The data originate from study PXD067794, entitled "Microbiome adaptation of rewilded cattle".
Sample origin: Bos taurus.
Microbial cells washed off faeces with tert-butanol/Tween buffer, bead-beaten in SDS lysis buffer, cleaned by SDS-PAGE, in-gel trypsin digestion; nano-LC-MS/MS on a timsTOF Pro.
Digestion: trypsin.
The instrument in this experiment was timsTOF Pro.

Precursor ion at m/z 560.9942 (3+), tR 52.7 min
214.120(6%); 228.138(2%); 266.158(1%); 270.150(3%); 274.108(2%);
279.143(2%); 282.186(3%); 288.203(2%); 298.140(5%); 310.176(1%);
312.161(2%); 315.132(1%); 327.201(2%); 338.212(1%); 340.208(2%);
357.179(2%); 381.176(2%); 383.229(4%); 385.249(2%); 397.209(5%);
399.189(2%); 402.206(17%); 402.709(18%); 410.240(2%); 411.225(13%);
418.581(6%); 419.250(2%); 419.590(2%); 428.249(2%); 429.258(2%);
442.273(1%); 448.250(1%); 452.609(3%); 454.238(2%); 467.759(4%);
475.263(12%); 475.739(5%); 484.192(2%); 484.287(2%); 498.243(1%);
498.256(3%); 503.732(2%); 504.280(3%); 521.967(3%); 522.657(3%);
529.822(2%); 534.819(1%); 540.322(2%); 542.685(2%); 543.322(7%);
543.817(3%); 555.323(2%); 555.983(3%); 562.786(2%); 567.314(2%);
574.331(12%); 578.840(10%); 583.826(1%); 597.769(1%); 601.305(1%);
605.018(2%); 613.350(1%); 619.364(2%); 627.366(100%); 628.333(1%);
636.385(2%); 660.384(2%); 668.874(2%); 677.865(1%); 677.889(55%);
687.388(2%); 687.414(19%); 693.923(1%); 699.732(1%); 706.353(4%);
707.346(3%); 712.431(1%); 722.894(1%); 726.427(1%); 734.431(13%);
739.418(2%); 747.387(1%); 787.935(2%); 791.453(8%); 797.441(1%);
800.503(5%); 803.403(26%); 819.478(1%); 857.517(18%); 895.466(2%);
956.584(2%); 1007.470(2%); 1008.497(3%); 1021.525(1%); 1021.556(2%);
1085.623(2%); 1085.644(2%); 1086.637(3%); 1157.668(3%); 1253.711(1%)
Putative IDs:
1. VNITPAEVGILVGKDR - firm, 99%
Formula: C74H129N21O23 | Monoisotopic mass: 1679.9570 Da | Explained intensity: 61% | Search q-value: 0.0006 | Termini: one end was not made by the enzyme
Identified fragments: 214.120 (b2+) | 298.140 (internal-PAE) | 310.176 (b3-NH3+) | 327.201 (b3+) | 357.179 (internal-AEVG) | 383.229 (internal-ITPA) | 397.209 (internal-PAEV) | 399.189 (internal-TPAE) | 410.240 (b4-H2O+) | 411.225 (b4-NH3+) | 428.249 (b4+) | 429.258 (y8++) | 475.263 (y4+) | 543.322 (y10++) | 555.323 (precursor-NH3+++) | 567.314 (internal-PAEVGI) | 574.331 (y5+) | 578.840 (y11++) | 627.366 (y12++) | 668.874 (y13-H2O++) | 677.889 (y13++) | 687.414 (y6+) | 734.431 (y14++) | 791.453 (y15++) | 800.503 (y7+) | 857.517 (y8+) | 956.584 (y9+) | 1085.623 (y10+) | 1253.711 (y12+)